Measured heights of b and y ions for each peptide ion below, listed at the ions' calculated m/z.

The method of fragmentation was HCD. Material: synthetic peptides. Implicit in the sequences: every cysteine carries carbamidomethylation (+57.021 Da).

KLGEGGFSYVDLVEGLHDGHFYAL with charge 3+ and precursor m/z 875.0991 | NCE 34
```text
1365.705 (1045) = b13
1357.654 (746) = y12
1266.636 (3732) = b12
1258.585 (2538) = y11
1153.552 (10000) = b11
1129.542 (3433) = y10
1056.013 (7464) = b20(2+)
1038.526 (2090) = b10
987.484 (4778) = b19(2+)
959.437 (4031) = y8
958.973 (2389) = b18(2+)
939.457 (7314) = b9
901.460 (896) = b17(2+)
822.378 (1194) = y7
776.394 (4778) = b8
747.877 (746) = b14(2+)
735.872 (597) = y13(2+)
707.351 (1045) = y6
689.362 (3582) = b7
683.356 (746) = b13(2+)
679.330 (1045) = y12(2+)
650.330 (746) = y5
633.822 (2090) = b12(2+)
577.280 (5375) = b11(2+)
542.293 (1194) = b6
519.766 (1194) = b10(2+)
480.222 (1642) = y8(2+)
470.232 (1045) = b9(2+)
428.250 (1642) = b4
388.701 (597) = b8(2+)
366.202 (1194) = y3
299.208 (597) = b3
242.186 (1941) = b2
203.139 (3732) = y2
132.102 (2538) = y1
```

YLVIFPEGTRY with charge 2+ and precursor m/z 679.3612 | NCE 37
```text
1194.652 (200) = y10
1081.568 (2600) = y9
982.499 (3799) = y8
919.492 (100) = b8
869.415 (4900) = y7
722.347 (7100) = y6
625.294 (700) = y5
496.251 (2300) = y4
439.230 (100) = y3
435.211 (200) = y7(2+)
376.223 (2400) = b3
361.677 (1100) = y6(2+)
338.182 (200) = y2
277.155 (10000) = b2
```

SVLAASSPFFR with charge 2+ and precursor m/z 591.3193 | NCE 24
```text
995.531 (3701) = y9
882.447 (8398) = y8
811.410 (10000) = y7
740.373 (8198) = y6
653.341 (3401) = y5
616.330 (100) = b7
566.309 (3401) = y4
529.298 (400) = b6
498.269 (3899) = y9(2+)
469.256 (100) = y3
442.266 (1400) = b5
441.727 (200) = y8(2+)
406.208 (200) = y7(2+)
371.229 (3501) = b4
322.187 (200) = y2
300.192 (7100) = b3
187.108 (7500) = b2
175.119 (300) = y1
```

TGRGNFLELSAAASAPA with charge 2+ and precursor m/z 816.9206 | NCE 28
```text
1375.696 (5801) = b14
1217.627 (900) = b12
1146.590 (700) = b11
1075.553 (400) = b10
988.521 (1000) = b9
875.437 (900) = b8
746.394 (600) = b7
688.352 (300) = b14(2+)
645.320 (400) = y8
644.836 (200) = b13(2+)
633.310 (300) = b6
609.317 (1000) = b12(2+)
573.799 (500) = b11(2+)
538.280 (900) = b10(2+)
494.764 (500) = b9(2+)
486.242 (200) = b5
438.222 (400) = b8(2+)
416.214 (200) = y5
258.145 (10000) = y3
187.108 (900) = y2
```

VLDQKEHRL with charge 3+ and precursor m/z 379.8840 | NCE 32
```text
925.485 (1700) = y7
810.458 (2000) = y6
682.399 (7598) = y5
554.305 (9902) = y4
519.788 (2800) = y8(2+)
463.246 (6899) = y7(2+)
425.262 (10000) = y3
405.733 (1801) = y6(2+)
341.703 (1500) = y5(2+)
288.203 (2400) = y2
213.160 (500) = b2
213.135 (200) = y3(2+)
```

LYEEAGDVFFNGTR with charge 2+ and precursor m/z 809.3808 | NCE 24
```text
1504.670 (200) = y13
1342.595 (2700) = b12
1341.607 (4800) = y12
1285.573 (200) = b11
1212.564 (4199) = y11
1171.531 (100) = b10
1083.522 (6201) = y10
1024.462 (500) = b9
1012.485 (10000) = y9
955.463 (2200) = y8
877.394 (1100) = b8
840.436 (3101) = y7
778.325 (1100) = b7
752.839 (900) = y13(2+)
741.368 (7202) = y6
671.307 (1200) = y12(2+)
663.298 (400) = b6
606.786 (200) = y11(2+)
606.277 (1400) = b5
594.299 (3301) = y5
542.265 (200) = y10(2+)
535.240 (2000) = b4
447.231 (1899) = y4
406.197 (2400) = b3
333.188 (1200) = y3
277.155 (4900) = b2
276.167 (300) = y2
175.119 (400) = y1
```

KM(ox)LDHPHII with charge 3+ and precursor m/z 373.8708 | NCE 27
```text
875.419 (900) = b7
738.360 (900) = b6
731.383 (900) = y6
641.308 (5200) = b5
504.249 (2700) = b4
496.255 (1000) = y8(2+)
494.755 (900) = b8(2+)
479.298 (3999) = y4
438.213 (10000) = b7(2+)
382.245 (1000) = y3
308.682 (600) = y5(2+)
276.138 (600) = b2
245.186 (1700) = y2
195.114 (400) = b3(2+)
132.102 (7700) = y1
```

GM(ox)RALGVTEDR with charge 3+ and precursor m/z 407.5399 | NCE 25
```text
789.410 (100) = y7
701.376 (1700) = b7
676.326 (2700) = y6
619.305 (700) = y5
602.308 (4299) = b6
545.286 (1400) = b5
520.236 (10000) = y4
508.778 (300) = y9(2+)
432.202 (900) = b4
419.188 (2700) = y3
401.716 (200) = b8(2+)
361.165 (300) = b3
351.192 (200) = b7(2+)
310.156 (200) = y5(2+)
301.658 (400) = b6(2+)
290.146 (1899) = y2
273.147 (300) = b5(2+)
260.622 (2000) = y4(2+)
216.605 (300) = b4(2+)
181.086 (100) = b3(2+)
175.119 (900) = y1
```

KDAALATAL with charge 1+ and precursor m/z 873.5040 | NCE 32
```text
742.409 (7100) = b8
671.372 (5898) = b7
570.325 (10000) = b6
499.287 (8901) = b5
386.203 (6099) = b4
315.166 (4600) = b3
244.129 (4399) = b2
```